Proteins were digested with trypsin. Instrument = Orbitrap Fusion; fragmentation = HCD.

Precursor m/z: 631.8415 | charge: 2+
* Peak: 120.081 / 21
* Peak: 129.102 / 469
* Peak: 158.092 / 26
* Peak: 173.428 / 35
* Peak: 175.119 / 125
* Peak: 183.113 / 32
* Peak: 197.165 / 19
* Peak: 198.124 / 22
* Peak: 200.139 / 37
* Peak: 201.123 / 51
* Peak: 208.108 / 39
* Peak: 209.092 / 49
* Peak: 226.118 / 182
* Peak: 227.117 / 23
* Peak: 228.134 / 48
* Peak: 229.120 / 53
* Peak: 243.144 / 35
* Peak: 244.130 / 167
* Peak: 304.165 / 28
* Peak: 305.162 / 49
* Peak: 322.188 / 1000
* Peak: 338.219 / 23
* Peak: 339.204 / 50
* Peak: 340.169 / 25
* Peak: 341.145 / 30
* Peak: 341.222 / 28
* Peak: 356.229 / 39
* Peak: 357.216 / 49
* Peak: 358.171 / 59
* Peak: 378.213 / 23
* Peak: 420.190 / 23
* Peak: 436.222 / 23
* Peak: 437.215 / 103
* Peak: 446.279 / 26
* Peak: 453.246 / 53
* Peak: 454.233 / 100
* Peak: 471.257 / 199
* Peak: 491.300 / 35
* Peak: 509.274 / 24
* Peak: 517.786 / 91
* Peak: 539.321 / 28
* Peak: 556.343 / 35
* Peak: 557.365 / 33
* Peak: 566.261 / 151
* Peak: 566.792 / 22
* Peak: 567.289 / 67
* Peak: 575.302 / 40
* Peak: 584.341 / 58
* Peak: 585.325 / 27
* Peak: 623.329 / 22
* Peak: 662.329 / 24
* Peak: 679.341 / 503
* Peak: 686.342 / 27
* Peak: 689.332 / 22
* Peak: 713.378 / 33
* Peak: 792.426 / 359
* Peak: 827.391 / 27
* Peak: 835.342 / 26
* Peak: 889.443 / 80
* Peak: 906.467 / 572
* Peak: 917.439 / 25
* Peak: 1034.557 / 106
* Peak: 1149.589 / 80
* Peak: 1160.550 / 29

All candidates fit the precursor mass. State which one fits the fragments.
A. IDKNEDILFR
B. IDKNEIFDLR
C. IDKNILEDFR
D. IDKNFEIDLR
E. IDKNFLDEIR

(C)
Matches among the b and y ions: 12 for A, 11 for B, 15 for C, 10 for D and 10 for E.

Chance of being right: 99%
Peak labels:
* 175.119 = y1+ +R
* 322.188 = y2+ +F
* 437.215 = y3+ +D
* 566.261 = y4+ +E
* 679.341 = y5+ +L
* 792.426 = y6+ +I
* 906.467 = y7+ +N
* 1034.557 = y8+ +K
* 517.786 = y8++
* 1149.589 = y9+ +D
* 575.302 = y9++
* 229.120 = b2+ +ID
* 357.216 = b3+ +K
* 471.257 = b4+ +N
* 584.341 = b5+ +I
* 158.092 = y1-NH3+
* 305.162 = y2-NH3+
* 420.190 = y3-NH3+
* 889.443 = y7-NH3+
* 509.274 = y8-NH3++
* 566.792 = y9-NH3++
* 339.204 = b3-H2O+
* 453.246 = b4-H2O+
* 454.233 = b4-NH3+
* 201.123 = a2+
* 556.343 = a5+
* 623.329 = prec-NH3++
* 200.139 = int. NI-CO
* 228.134 = int. NI
* 243.144 = int. KN
* 244.130 = int. DK
* 356.229 = int. KNI
* 358.171 = int. DKN
* 120.081 = imm(F)